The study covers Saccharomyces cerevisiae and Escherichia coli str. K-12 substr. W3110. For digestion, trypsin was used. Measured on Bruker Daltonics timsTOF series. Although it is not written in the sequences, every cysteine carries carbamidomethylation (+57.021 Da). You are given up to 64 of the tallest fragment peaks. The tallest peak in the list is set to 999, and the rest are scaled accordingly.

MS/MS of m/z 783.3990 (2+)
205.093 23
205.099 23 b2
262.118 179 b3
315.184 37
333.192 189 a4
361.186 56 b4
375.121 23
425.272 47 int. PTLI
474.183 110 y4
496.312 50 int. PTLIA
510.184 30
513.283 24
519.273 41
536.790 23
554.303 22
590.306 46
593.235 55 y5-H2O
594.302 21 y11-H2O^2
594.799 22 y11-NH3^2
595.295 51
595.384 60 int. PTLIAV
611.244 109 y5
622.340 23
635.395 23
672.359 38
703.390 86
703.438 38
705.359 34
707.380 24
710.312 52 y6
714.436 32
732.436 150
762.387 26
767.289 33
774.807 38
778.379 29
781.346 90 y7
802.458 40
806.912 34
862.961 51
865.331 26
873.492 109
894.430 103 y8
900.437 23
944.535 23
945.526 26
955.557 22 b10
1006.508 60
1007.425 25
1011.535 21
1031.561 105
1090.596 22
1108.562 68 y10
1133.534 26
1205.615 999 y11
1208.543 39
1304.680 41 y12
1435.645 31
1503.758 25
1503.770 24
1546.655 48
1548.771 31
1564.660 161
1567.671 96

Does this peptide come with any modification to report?
No, none.

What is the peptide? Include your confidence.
{"GFGVPTLIAVHPEND": "99%"}

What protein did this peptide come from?
Ketol-acid reductoisomerase (NADP(+)) (ilvC, P58256, Escherichia coli), residues 168 to 182.